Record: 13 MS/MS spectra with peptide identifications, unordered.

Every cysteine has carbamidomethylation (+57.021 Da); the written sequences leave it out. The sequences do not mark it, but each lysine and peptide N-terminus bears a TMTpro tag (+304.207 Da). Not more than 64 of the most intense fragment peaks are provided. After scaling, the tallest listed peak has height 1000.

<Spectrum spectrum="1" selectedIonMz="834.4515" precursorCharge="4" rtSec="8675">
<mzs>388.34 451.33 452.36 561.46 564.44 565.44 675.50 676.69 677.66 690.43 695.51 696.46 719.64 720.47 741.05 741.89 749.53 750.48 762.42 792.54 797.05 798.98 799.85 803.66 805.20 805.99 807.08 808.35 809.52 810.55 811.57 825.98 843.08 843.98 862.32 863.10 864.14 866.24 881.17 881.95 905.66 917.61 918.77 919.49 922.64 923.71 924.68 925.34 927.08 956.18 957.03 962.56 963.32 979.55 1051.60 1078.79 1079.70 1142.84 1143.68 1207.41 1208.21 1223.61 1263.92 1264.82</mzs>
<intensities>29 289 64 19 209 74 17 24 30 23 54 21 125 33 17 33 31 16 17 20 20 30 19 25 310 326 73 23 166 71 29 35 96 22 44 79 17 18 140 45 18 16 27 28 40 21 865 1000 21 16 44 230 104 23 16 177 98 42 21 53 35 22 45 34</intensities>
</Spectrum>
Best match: VMDVTEDEEEEIKQEINMLK (confidence 0.99)
Elemental formula: C125[13C]21H243N27[15N]6O49S2 | Protein's organism: Homo sapiens | Neutral mass: 3333.777 Da | Residues whose order the peaks leave open: V1-V4, T5-E6, D7-E8, I12-K13
Annotated peaks: y1 at 451.33, y1 13C at 452.36, y2 at 564.44, y2 13C at 565.44, y3 at 695.51, y3 13C at 696.46, b4 at 749.53, b4 13C at 750.48, y4-17 at 792.54, b11(2+) at 805.99, y4 at 809.52, y4 13C at 810.55, y5 at 922.64, y5 13C at 923.71, b6 at 979.55, b13(2+) at 1078.79, b14(2+) at 1142.84, b15(2+) at 1207.41, b8 at 1223.61, b16(2+) at 1263.92

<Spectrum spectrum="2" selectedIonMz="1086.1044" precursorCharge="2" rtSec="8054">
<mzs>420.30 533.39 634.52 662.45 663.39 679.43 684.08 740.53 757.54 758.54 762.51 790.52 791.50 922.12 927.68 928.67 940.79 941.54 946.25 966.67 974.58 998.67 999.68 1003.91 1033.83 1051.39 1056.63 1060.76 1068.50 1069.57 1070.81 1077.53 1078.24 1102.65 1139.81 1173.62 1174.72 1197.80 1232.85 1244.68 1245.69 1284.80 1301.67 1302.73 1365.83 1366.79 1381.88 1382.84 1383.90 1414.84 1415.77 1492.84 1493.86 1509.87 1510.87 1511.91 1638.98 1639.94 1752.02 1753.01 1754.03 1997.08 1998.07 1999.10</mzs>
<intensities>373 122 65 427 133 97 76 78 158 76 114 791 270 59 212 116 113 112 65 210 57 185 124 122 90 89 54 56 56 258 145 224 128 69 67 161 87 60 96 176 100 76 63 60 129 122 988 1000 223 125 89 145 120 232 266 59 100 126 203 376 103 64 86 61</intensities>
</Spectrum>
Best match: DLEQPSQAAGINLEIIR (confidence 0.99)
Elemental formula: C88[13C]7H160N24[15N]2O31 | Protein's organism: Homo sapiens | Neutral mass: 2170.194 Da | Residues whose order the peaks leave open: N12-I16
Annotated peaks: b1 at 420.30, b2 at 533.39, a3 at 634.52, b3 at 662.45, b3 13C at 663.39, y6-17 at 740.53, y6 at 757.54, y6 13C at 758.54, a4 at 762.51, b4 at 790.52, b4 13C at 791.50, y8 at 927.68, y8 13C at 928.67, b6 at 974.58, y9 at 998.67, y9 13C at 999.68, y10 at 1069.57, b7 at 1102.65, b8 at 1173.62, b8 13C at 1174.72, y11 at 1197.80, b9 at 1244.68, b9 13C at 1245.69, y12 at 1284.80, b10 at 1301.67, b10 13C at 1302.73, y13 at 1381.88, y13 13C at 1382.84, b11 at 1414.84, b11 13C at 1415.77, y14-17 at 1492.84, y14-17 13C at 1493.86, y14 at 1509.87, b12-18 at 1510.87, y15 at 1638.98, y15 13C at 1639.94, y16 at 1752.02, b14-18 at 1753.01, b14-18 13C at 1754.03, b16 at 1997.08, b16 13C at 1998.07

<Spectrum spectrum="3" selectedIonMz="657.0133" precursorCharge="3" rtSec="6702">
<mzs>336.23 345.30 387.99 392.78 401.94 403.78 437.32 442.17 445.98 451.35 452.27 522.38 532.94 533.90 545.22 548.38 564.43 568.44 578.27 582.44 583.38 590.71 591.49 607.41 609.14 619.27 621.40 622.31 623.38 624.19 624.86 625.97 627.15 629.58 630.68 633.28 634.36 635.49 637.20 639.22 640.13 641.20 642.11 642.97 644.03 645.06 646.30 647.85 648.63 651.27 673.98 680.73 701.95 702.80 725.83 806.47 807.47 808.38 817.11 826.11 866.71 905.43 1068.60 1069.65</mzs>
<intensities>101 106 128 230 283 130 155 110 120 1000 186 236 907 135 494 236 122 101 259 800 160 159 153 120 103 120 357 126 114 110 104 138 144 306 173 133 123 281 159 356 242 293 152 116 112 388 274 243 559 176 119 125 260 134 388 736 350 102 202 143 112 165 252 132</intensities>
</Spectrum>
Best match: HCSLVYVPEEIYR (confidence 0.95)
Elemental formula: C83[13C]7H138N20[15N]2O25S | Protein's organism: Homo sapiens | Neutral mass: 1968.018 Da | Residues whose order the peaks leave open: H1-S3, P8-E10, I11-R13
Annotated peaks: b3(2+) at 345.30, b4(2+) at 401.94, y6(2+) at 403.78, y3 at 451.35, y3 13C at 452.27, b6(2+) at 532.94, b7(2+) at 582.44, y10(2+) at 641.20, precursor-18(3+) at 651.27, y6 at 806.47, y6 13C at 807.47, y7 at 905.43, y8 at 1068.60, y8 13C at 1069.65

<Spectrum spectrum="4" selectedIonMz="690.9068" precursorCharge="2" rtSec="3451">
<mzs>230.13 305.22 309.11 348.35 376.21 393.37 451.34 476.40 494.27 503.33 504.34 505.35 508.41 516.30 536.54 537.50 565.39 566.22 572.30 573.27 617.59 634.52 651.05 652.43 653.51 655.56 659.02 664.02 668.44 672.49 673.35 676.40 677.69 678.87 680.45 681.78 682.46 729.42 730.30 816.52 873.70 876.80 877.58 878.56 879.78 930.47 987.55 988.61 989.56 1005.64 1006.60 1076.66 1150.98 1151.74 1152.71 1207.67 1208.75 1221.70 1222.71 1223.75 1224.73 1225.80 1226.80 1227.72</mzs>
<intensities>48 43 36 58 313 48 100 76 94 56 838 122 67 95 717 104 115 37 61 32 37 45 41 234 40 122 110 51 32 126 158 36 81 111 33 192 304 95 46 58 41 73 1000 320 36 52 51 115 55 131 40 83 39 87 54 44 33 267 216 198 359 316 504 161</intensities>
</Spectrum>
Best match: AQPQSGGK (confidence 0.99)
Elemental formula: C47[13C]14H103N13[15N]4O18 | Protein's organism: Homo sapiens | Neutral mass: 1379.799 Da | Residues whose order the peaks leave open: P3-Q4
Annotated peaks: a1 at 348.35, b1 at 376.21, y1 at 451.34, a2 at 476.40, y7-18(2+) at 494.27, y7(2+) at 503.33, b2 at 504.34, b2 13C at 505.35, y2 at 508.41, y3 at 565.39, y3 13C at 566.22, y4-18 at 634.52, y4 at 652.43, y4 13C at 653.51, precursor-18(2+) at 681.78, b4 at 729.42, b4 13C at 730.30, b5 at 816.52, y6 at 877.58, y6 13C at 878.56, b7 at 930.47, y7-18 at 987.55, y7-17 at 988.61, y7-17 13C at 989.56, y7 at 1005.64, y7 13C at 1006.60

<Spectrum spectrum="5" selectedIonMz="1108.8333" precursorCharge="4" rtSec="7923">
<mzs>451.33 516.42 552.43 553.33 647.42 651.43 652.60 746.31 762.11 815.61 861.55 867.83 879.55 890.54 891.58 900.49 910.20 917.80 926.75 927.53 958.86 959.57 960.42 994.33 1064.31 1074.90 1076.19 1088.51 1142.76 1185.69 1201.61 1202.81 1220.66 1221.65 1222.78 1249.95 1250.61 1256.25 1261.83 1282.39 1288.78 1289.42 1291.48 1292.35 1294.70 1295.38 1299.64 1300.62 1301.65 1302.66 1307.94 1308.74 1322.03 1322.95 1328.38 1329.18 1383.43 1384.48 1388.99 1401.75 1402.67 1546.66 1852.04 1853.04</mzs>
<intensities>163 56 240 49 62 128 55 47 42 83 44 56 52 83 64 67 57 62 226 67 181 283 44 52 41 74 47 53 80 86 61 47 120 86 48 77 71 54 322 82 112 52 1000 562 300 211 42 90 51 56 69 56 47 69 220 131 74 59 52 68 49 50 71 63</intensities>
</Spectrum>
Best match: VNDASVNTDPATSASTVDVKPSPSAAEADFDIVTK (confidence 0.90)
Elemental formula: C173[13C]21H314N42[15N]6O68 | Protein's organism: Homo sapiens | Neutral mass: 4431.304 Da | Residues whose order the peaks leave open: V1-V6, N7-D9, P10-V17, D18-V19, P21-S22, P23-F30, D31-I32
Annotated peaks: y1 at 451.33, y2 at 552.43, y2 13C at 553.33, y3 at 651.43, y3 13C at 652.60, y5-18 at 861.55, y5 at 879.55, b6 at 890.54, y15(2+) at 926.75, b8-17 at 1088.51, y16(2+) at 1142.76, b9 at 1220.66, b9 13C at 1221.65, y18(2+) at 1249.95, b20-18(2+) at 1282.39, b20(2+) at 1291.48, b10-17 at 1300.62, b10-17 13C at 1301.65, b22(2+) at 1383.43, y15 at 1852.04, y15 13C at 1853.04

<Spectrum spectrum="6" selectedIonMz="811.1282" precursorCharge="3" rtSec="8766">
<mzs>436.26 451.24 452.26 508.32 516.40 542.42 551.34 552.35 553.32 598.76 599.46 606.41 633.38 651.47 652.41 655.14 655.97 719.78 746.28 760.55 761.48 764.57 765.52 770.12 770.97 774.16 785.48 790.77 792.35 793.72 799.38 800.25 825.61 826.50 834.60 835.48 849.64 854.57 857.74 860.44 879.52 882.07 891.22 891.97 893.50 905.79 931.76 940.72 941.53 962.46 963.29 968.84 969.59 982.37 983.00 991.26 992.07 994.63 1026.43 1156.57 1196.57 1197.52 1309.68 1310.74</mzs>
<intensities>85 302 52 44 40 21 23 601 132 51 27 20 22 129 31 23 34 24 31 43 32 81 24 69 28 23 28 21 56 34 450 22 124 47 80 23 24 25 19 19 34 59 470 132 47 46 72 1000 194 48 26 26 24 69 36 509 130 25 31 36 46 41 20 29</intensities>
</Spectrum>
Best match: SDVWSFGILQTELVTK (confidence 0.99)
Elemental formula: C100[13C]14H181N21[15N]4O32 | Protein's organism: Homo sapiens | Neutral mass: 2430.363 Da | Residues whose order the peaks leave open: S1-V3, G7-I8
Annotated peaks: y1 at 451.24, y1 13C at 452.26, y2 at 552.35, y2 13C at 553.32, b8(2+) at 598.76, b3 at 606.41, y3-18 at 633.38, y3 at 651.47, y3 13C at 652.41, y4 at 764.57, y4 13C at 765.52, b4 at 792.35, b12-18(2+) at 825.61, b5 at 879.52, b13(2+) at 891.22, y5 at 893.50, b14(2+) at 940.72, b15(2+) at 991.26, y6 at 994.63, b6 at 1026.43, b8 at 1196.57, b8 13C at 1197.52, b9 at 1309.68

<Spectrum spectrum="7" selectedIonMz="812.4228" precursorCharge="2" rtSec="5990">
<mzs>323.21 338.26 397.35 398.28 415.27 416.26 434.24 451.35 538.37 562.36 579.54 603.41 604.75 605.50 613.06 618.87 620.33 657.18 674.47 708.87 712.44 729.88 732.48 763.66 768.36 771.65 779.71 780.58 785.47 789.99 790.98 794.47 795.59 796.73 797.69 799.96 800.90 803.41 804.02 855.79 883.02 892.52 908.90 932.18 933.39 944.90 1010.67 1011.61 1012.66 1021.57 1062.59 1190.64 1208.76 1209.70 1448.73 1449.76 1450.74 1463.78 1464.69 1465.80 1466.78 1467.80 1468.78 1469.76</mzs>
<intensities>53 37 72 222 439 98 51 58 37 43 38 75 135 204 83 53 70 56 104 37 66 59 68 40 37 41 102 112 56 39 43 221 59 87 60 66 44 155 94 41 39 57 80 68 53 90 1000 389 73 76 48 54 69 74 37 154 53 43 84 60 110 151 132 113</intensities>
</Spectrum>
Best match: EQCGLELSIDR (confidence 0.90)
Elemental formula: C61[13C]7H115N17[15N]2O24S | Protein's organism: Homo sapiens | Neutral mass: 1622.831 Da | Residues whose order the peaks leave open: C3-G4, L7-D10
Annotated peaks: b1 at 434.24, b2 at 562.36, y5 at 603.41, y6 at 732.48, b4 at 779.71, precursor-18(2+) at 803.41, b5 at 892.52, b6 at 1021.57, y9 at 1062.59, y10 at 1190.64, b10 at 1449.76, b10 13C at 1450.74

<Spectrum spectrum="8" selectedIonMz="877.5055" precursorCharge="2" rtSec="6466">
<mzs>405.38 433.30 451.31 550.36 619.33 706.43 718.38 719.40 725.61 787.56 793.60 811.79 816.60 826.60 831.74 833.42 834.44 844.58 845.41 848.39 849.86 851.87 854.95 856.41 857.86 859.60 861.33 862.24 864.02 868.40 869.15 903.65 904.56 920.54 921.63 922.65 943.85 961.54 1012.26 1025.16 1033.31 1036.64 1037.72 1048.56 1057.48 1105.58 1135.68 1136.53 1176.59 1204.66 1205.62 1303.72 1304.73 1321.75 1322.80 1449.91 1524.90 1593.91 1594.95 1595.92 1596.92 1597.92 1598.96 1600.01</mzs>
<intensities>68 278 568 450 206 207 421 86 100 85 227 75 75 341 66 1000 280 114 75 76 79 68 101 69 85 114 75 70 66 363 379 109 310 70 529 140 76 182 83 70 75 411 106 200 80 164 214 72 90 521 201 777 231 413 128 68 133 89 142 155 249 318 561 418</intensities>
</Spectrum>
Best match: QWVDQSGVVK (confidence 0.99)
Elemental formula: C67[13C]14H130N16[15N]4O22 | Protein's organism: Homo sapiens | Neutral mass: 1752.996 Da | Residues whose order the peaks leave open: none
Annotated peaks: a1 at 405.38, b1 at 433.30, y1 at 451.31, y2 at 550.36, b2 at 619.33, y4 at 706.43, b3 at 718.38, b3 13C at 719.40, y5 at 793.60, b4-17 at 816.60, b4 at 833.42, b4 13C at 834.44, precursor-18(2+) at 868.40, y6-18 at 903.65, y6-17 at 904.56, y6 at 921.63, y6 13C at 922.65, b5 at 961.54, y7 at 1036.64, y7 13C at 1037.72, b6 at 1048.56, b7 at 1105.58, y8 at 1135.68, y8 13C at 1136.53, b8 at 1204.66, b8 13C at 1205.62, b9 at 1303.72, y9 at 1321.75, y9 13C at 1322.80

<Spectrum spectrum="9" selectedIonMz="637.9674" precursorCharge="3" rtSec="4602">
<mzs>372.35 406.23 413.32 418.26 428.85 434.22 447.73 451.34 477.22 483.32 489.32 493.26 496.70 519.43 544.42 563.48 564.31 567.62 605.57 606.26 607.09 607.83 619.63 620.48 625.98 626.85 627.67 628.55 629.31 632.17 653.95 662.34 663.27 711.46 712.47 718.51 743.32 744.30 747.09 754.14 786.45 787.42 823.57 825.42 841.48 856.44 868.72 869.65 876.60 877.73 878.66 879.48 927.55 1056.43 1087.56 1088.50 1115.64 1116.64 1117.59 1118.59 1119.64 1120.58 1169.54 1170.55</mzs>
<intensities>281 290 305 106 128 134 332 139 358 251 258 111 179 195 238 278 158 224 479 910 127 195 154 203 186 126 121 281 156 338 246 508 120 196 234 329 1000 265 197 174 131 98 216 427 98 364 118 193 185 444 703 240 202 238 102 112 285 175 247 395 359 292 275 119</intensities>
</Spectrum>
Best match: DNAGYCALHEACAR (confidence 0.99)
Elemental formula: C72[13C]7H123N23[15N]2O26S2 | Protein's organism: Homo sapiens | Neutral mass: 1910.880 Da | Residues whose order the peaks leave open: N2-G4, C12-A13
Annotated peaks: y6(2+) at 372.35, y3 at 406.23, b5(2+) at 413.32, y7(2+) at 428.85, y4 at 477.22, y9(2+) at 544.42, y5 at 606.26, y5 13C at 607.09, y10(2+) at 625.98, precursor-18(3+) at 632.17, b9(2+) at 653.95, b4 at 662.34, b4 13C at 663.27, b10(2+) at 718.51, y6 at 743.32, y6 13C at 744.30, y13(2+) at 747.09, b11(2+) at 754.14, b5 at 825.42, y7 at 856.44, b13(2+) at 869.65, y8 at 927.55, b7 at 1056.43, y9 at 1087.56, b8 at 1169.54, b8 13C at 1170.55

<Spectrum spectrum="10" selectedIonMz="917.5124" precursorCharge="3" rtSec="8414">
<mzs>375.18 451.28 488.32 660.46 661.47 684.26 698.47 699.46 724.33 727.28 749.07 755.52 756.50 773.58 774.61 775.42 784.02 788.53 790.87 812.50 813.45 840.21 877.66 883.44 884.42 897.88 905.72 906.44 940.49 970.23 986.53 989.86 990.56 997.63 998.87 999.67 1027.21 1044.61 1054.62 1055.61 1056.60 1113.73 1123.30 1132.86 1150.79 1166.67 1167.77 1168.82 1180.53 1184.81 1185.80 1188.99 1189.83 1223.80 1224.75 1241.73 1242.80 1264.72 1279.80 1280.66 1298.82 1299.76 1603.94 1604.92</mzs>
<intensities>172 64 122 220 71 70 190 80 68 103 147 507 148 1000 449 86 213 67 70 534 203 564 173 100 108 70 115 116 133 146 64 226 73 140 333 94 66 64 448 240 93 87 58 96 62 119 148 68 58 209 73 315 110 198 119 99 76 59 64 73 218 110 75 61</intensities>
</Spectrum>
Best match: ELLLPQDAGGPTSLGGGAGGPLLAER (confidence 0.99)
Elemental formula: C114[13C]7H201N31[15N]2O39 | Protein's organism: Homo sapiens | Neutral mass: 2749.515 Da | Residues whose order the peaks leave open: E1-L3, P5-D7, P11-T12, S13-L14, P21-L22, A24-R26
Annotated peaks: y3 at 375.18, y4 at 488.32, b3 at 660.46, b3 13C at 661.47, y6 at 698.47, y6 13C at 699.46, y16(2+) at 727.28, b12(2+) at 749.07, y7 at 755.52, y7 13C at 756.50, b4 at 773.58, b4 13C at 774.61, y18(2+) at 784.02, y8 at 812.50, y8 13C at 813.45, b14-18(2+) at 840.21, b15(2+) at 877.66, y9 at 883.44, b16(2+) at 906.44, y10 at 940.49, b18(2+) at 970.23, y22(2+) or b19-18(2+) at 989.86, y11 at 997.63, b19(2+) at 998.87, b20(2+) at 1027.21, y12 at 1054.62, y12 13C at 1055.61, b7 at 1113.73, b22-18(2+) at 1123.30, b8-18 at 1166.67, y13 or b8-17 at 1167.77, b8 at 1184.81, b8 13C at 1185.80, b23(2+) at 1188.99, b9-18 at 1223.80, b9 at 1241.73, b9 13C at 1242.80, b25-18(2+) at 1279.80, b10 at 1298.82, b10 13C at 1299.76

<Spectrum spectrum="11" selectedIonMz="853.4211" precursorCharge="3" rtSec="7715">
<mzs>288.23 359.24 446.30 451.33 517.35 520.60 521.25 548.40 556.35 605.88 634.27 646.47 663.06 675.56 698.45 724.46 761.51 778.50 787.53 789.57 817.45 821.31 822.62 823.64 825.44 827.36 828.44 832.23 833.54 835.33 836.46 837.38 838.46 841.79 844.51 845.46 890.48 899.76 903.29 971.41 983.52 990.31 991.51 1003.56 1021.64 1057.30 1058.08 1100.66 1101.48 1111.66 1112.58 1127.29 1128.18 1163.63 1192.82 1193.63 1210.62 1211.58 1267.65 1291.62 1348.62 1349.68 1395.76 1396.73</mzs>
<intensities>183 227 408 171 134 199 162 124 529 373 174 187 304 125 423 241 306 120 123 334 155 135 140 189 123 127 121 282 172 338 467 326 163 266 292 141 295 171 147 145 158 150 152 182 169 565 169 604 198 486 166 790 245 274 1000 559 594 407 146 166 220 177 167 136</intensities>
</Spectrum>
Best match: AYTDDLGAVGGACLEDEASALR (confidence 0.99)
Elemental formula: C101[13C]7H173N27[15N]2O40S | Protein's organism: Homo sapiens | Neutral mass: 2557.241 Da | Residues whose order the peaks leave open: A1-L6, G7-A8, D16-E17
Annotated peaks: y2 at 288.23, y3 at 359.24, y4 at 446.30, y5 at 517.35, b9(2+) at 605.88, y6 or y12(2+) at 646.47, b11(2+) at 663.06, b12(2+) at 698.45, y14(2+) at 724.46, y7 at 761.51, b13(2+) at 778.50, b14(2+) at 835.33, y8 at 890.48, b15(2+) at 899.76, b6 at 983.52, y9 at 1003.56, b17(2+) at 1021.64, b18(2+) at 1057.30, b19(2+) at 1100.66, b8 at 1111.66, b8 13C at 1112.58, b20-18(2+) at 1127.29, y10 at 1163.63, b21(2+) at 1192.82, b9 at 1210.62, b9 13C at 1211.58, b10 at 1267.65, y12 at 1291.62, y13 at 1348.62, y13 13C at 1349.68, b12 at 1395.76, b12 13C at 1396.73

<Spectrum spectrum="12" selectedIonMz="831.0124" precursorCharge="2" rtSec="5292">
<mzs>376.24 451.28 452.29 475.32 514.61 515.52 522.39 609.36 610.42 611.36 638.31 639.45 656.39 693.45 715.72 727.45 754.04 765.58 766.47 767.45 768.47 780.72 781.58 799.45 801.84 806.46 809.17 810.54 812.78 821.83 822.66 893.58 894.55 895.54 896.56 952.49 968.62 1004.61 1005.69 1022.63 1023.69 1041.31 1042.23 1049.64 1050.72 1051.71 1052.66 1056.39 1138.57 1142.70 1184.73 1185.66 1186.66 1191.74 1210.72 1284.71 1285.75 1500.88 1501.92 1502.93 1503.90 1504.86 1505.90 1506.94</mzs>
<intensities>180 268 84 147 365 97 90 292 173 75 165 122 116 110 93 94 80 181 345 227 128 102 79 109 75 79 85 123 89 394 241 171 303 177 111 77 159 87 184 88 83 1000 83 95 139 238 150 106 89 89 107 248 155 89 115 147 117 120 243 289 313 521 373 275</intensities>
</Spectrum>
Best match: TLHAQIIEK (confidence 0.90)
Elemental formula: C63[13C]14H131N15[15N]4O20 | Protein's organism: Homo sapiens | Neutral mass: 1660.010 Da | Residues whose order the peaks leave open: T1-L2, I7-E8
Annotated peaks: y1 at 451.28, y1 13C at 452.29, b3-18 at 638.31, b3 at 656.39, y3 at 693.45, b4 at 727.45, y4 at 806.46, precursor-18(2+) at 821.83, b6 at 968.62, y6 at 1005.69, y7 at 1142.70, b8 at 1210.72

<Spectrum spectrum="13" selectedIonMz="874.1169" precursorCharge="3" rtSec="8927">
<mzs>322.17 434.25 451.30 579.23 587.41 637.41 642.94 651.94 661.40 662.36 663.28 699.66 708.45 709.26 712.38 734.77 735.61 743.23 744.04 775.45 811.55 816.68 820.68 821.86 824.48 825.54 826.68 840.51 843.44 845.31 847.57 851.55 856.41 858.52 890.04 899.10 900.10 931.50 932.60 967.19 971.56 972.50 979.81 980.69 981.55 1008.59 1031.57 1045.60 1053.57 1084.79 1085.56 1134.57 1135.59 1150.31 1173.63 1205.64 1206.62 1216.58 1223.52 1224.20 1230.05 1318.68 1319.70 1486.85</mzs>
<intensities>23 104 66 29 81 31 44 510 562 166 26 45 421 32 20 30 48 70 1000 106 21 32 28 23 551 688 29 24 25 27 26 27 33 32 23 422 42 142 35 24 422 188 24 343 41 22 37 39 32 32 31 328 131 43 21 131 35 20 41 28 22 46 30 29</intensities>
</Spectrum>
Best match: EPMIGVNQELAYFYPELFR (confidence 0.99)
Elemental formula: C117[13C]7H183N25[15N]2O33S | Protein's organism: Bos taurus | Neutral mass: 2619.329 Da | Residues whose order the peaks leave open: P2-I4, G5-V6, N7-Q8, P15-L17, F18-R19
Annotated peaks: y2 at 322.17, b1 at 434.25, b8(2+) at 587.41, b9-18(2+) at 642.94, b9(2+) at 651.94, y5 at 661.40, b10(2+) at 708.45, b11(2+) at 744.04, b4 at 775.45, y6 at 824.48, b12(2+) at 825.54, b13-18(2+) at 890.04, b13(2+) at 899.10, b6 at 931.50, b6 13C at 932.60, y7 at 971.56, y7 13C at 972.50, b14(2+) at 980.69, y8 at 1134.57, y8 13C at 1135.59, b17(2+) at 1150.31, b8 at 1173.63, y9 at 1205.64, y9 13C at 1206.62, y10 at 1318.68, y10 13C at 1319.70, b11 at 1486.85

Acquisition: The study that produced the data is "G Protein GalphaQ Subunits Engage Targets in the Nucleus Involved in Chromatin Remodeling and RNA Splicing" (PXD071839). Sample species: Homo sapiens. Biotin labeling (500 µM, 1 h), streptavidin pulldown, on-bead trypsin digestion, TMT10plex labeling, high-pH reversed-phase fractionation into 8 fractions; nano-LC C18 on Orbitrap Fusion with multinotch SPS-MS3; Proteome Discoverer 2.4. Sample details: strain: HEK293A; material: cells; extract: streptavidin pulldown of biotinylated proteins; multiplexed conditions: Galphaq(Q209L)-TurboID, Galphaq(wild type)-TurboID, TurboID-CaaX control. The peptides result from digestion with trypsin. MS instrument: Orbitrap Fusion | fragmentation: CID. Expect fragment mass errors of up to 0.5 m/z.